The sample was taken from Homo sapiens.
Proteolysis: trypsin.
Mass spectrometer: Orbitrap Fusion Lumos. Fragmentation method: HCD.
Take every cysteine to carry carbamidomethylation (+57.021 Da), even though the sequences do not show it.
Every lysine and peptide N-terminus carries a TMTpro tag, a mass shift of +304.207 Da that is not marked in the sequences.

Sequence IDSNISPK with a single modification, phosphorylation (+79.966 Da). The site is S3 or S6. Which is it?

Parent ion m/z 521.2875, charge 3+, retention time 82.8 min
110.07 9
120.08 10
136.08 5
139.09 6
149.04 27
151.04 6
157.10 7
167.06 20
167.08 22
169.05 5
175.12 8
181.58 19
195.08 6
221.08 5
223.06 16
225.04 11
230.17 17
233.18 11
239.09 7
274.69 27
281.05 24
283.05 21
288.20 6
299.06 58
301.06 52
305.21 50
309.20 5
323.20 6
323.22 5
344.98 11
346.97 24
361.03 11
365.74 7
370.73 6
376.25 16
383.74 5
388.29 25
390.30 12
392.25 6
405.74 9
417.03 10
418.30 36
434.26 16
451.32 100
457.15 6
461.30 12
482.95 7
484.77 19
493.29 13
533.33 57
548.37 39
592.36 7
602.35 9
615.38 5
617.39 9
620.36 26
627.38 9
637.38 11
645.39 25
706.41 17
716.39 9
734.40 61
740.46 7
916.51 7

With the modification on S6 there is a fit to b3+ at 620.36 and b4+ at 734.40; with it on S3 there is not. With the modification at S6, the peptide reads IDSNIS[Phospho]PK.

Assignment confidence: confident, 99%
Annotation:
| m/z | ion |
|---|---|
| 274.69 | y2++ |
| 305.21 | cleaved tag |
| 309.20 | y3-H3PO4++ |
| 365.74 | y4-H3PO4++ |
| 390.30 | a1+ |
| 418.30 | b1+ |
| 451.32 | y1+ |
| 533.33 | b2+ |
| 548.37 | y2+ |
| 592.36 | a3+ |
| 602.35 | b3-H2O+ |
| 617.39 | y3-H3PO4+ |
| 620.36 | b3+ |
| 706.41 | a4+ |
| 716.39 | b4-H2O+ |
| 734.40 | b4+ |
| 916.51 | b6-H3PO4+ |